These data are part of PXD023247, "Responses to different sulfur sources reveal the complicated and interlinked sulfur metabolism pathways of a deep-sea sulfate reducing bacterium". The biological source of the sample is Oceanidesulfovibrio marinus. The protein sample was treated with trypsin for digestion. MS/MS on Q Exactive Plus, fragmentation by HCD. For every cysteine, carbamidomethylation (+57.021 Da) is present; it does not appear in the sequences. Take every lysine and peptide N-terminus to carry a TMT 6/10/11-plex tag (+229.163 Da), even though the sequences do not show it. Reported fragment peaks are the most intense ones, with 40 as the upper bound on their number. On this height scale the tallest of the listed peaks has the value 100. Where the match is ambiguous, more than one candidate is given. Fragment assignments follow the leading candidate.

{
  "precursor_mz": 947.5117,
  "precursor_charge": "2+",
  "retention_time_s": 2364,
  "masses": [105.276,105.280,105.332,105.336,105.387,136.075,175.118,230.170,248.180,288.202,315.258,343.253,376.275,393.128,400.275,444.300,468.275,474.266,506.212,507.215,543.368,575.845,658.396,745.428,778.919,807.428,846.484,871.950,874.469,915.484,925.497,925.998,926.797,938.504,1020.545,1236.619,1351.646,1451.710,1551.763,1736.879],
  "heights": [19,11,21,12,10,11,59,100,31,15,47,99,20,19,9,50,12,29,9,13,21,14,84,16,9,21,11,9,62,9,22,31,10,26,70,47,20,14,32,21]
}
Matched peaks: y1 at 175.118 | y2 at 288.202 | y10 at 1020.545 | y12 at 1236.619 | y13 at 1351.646 | y15 at 1551.763 | b1 at 343.253 | b2 at 444.300 | b3 at 543.368 | b4 at 658.396 | b5 at 745.428 | b6 at 874.469 | a1 at 315.258 | precursor-H2O++ at 938.504 | cleaved tag at 230.170
Top candidate: ITVDSEPGAGTTFTIR
Posterior probability: 0.99
Could also be: none close
Mods: only the fixed ones; Molecular formula: C80[13C]4H137N20[15N]O28; Precursor mass error: +2.2 ppm; Matched intensity: 65%; Cleavages seen: 8 of 15; Observed mass: 1893.009 Da; Residues whose order the peaks leave open: P7-T14